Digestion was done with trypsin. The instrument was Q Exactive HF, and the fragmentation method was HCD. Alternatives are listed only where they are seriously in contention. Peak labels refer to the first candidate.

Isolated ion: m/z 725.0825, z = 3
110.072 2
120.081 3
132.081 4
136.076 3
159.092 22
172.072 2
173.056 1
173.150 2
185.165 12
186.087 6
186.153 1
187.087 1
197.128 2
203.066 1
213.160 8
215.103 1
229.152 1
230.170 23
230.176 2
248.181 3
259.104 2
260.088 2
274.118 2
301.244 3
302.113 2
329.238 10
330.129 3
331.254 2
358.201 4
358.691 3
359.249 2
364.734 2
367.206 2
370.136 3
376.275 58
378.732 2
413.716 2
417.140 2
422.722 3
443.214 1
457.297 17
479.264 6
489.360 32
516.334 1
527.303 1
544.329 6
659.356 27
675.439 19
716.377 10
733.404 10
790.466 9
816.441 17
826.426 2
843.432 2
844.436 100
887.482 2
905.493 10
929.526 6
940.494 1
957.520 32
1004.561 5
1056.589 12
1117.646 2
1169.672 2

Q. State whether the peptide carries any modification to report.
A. Yes. What should be reported: a TMT 6/10/11-plex tag on the N-terminus and a TMT 6/10/11-plex tag on K15.

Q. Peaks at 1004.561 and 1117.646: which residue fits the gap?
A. The gap equals 113.085 and corresponds to leucine or isoleucine (L/I), which has a residue mass of 113.084.

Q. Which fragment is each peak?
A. 159.092 immonium W, 173.056 int DG, 185.165 int IV-CO, 186.087 int GQ, 203.066 int SD, 213.160 int IV, 215.103 int VD, 230.170 intact tag, 260.088 int SDG, 274.118 int DW-CO, 301.244 a1+, 302.113 int DW, 329.238 b1+, 330.129 int VDD, 359.249 y1-NH3+, 376.275 y1+, 417.140 int DDW, 443.214 int LVDD, 457.297 b2+, 489.360 y2+, 516.334 a3+, 527.303 b3-NH3+, 544.329 b3+, 659.356 b4+, 675.439 y3+, 716.377 b5+, 790.466 y4+, 816.441 a6+, 826.426 b6-H2O+, 844.436 b6+, 887.482 y5-H2O+, 905.493 y5+, 929.526 a7+, 940.494 b7-NH3+, 957.520 b7+, 1004.561 y6+, 1056.589 b8+, 1117.646 y7+, 1169.672 b9+

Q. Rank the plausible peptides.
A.
#1 [TMT6plex]-VQSDGQIVLVDDWIK[TMT6plex] (99%)

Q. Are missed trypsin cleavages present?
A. No.